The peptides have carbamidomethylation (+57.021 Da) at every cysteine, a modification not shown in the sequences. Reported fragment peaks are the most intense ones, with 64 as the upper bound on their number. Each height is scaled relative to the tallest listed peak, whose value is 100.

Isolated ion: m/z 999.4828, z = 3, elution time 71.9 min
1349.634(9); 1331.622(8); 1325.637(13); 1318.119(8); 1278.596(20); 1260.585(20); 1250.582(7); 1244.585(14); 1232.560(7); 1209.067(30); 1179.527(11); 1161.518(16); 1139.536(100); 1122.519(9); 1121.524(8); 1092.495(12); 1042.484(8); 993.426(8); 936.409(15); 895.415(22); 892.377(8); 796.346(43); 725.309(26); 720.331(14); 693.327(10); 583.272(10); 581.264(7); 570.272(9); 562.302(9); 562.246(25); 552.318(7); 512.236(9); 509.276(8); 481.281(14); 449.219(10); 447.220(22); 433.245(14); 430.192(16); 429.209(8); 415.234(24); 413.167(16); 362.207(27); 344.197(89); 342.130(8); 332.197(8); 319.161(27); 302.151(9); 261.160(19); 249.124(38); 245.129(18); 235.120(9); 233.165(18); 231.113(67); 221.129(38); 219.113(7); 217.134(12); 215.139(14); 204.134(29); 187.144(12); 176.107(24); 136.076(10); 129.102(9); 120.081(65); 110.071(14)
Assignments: 204.134: y2, 319.161: y3, 447.220: y4, 562.246: y5, 725.309: y6, 796.346: y7, 895.415: y8, 1042.484: y9, 1139.536: y10, 570.272: y10^2+, 1325.637: y12, 1209.067: y23^2+, 1244.585: y24^2+, 1318.119: y25^2+, 249.124: b2, 362.207: b3, 509.276: b4, 129.102: y1-H2O, 429.209: y4-H2O, 430.192: y4-NH3, 1121.524: y10-H2O, 1122.519: y10-NH3, 231.113: b2-H2O, 344.197: b3-H2O, 562.302: b5-H2O, 221.129: a2, 481.281: a4, 187.144: internal-TL-CO, 215.139: internal-TL, 217.134: internal-PF-CO, 219.113: internal-FA, 233.165: internal-LF-CO, 245.129: internal-PF, 261.160: internal-LF, 332.197: internal-LFA, 342.130: internal-PDE, 413.167: internal-APDE, 415.234: internal-PFVA, 433.245: internal-TLFA, 512.236: internal-PDEAV, 583.272: internal-PDEAVA, 693.327: internal-PFVAYD, 110.071: immonium H, 120.081: immonium F, 136.076: immonium Y
First choice: FTLFAPDEAVAHGDTVSVPFVAYDQN(+0.98)GK (0.99)
Monoisotopic mass: 2995.4240 Da; Explained intensity: 82%; Bond coverage: 14 of 27; Observed mass: 2995.427 Da; Residues the ladder does not order: F1-T2, P6-V16, S17-V18, G27-K28

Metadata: The proteins underwent trypsin digestion. Tandem mass spectra were obtained on Orbitrap Exploris 480 by means of HCD fragmentation.